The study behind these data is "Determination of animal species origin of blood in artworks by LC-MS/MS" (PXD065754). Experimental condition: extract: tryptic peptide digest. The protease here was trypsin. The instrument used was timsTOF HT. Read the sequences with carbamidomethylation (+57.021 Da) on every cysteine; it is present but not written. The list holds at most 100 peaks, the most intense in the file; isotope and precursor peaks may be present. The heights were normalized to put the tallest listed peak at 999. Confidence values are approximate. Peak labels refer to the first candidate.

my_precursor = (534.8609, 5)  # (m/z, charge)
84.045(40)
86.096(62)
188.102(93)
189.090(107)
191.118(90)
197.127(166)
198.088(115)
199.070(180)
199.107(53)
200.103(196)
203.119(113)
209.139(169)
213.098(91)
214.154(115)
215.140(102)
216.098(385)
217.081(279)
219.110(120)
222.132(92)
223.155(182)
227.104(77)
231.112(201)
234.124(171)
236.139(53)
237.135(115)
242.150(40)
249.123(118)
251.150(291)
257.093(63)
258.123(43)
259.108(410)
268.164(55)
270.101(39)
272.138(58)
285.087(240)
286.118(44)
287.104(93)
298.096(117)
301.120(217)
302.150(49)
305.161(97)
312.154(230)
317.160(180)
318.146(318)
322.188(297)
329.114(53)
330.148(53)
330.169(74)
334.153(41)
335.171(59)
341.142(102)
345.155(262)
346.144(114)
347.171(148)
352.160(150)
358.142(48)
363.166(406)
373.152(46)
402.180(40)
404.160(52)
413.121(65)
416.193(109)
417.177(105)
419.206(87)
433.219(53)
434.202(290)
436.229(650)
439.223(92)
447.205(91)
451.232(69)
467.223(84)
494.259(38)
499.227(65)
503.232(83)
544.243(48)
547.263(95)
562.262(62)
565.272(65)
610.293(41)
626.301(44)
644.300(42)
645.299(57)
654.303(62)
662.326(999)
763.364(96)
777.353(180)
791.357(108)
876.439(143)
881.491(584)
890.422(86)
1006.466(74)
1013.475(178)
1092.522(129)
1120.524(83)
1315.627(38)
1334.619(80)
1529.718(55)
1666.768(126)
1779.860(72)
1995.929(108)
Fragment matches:
y2+ +FR 322.188
y3+ +N 436.229
y4+ +E 565.272
y5+ +P 662.326
y6+ +D 777.353
y8+ +HV 1013.475
y12+ 1529.718
y13+ +H 1666.768
y14+ +L 1779.860
y16+ +SE 1995.929
b2+ +NT 216.098
b3+ +F 363.166
b4+ +A 434.202
b5+ +Q 562.262
y2-NH3+ 305.161
y3-NH3+ 419.206
y4-H2O+ 547.263
y5-NH3+ 645.299
b2-H2O+ 198.088
b2-NH3+ 199.070
b3-H2O+ 345.155
b4-H2O+ 416.193
b4-NH3+ 417.177
a2+ 188.102
a3+ 335.171
internal FA-CO 191.118
internal PE-CO 199.107
internal AQ 200.103
internal HV-CO 209.139
internal QL-CO 214.154
internal SE 217.081
internal FA 219.110
internal LH-CO 223.155
internal PE 227.104
internal TF-H2O 231.112
internal HV 237.135
internal QL 242.150
internal TF 249.123
internal LH 251.150
internal HC-CO 270.101
internal HC 298.096
internal VDP 312.154
internal LSE 330.169
internal FAQ 347.171
internal HVD 352.160
internal CDK 404.160
internal HCD 413.121
internal SELH 467.223
immonium E-H2O 84.045
immonium L/I 86.096
Best candidate: NTFAQLSELHCDKLHVDPENFR
Est. probability: 0.99
Modified residues: only the fixed ones; Formula: C116H176N34O37S; Calculated monoisotopic mass: 2669.2656 Da; Bond coverage: 14 of 21; Order not shown by the fragments: N1-T2, S7-E8, C11-L14, H15-V16, F21-R22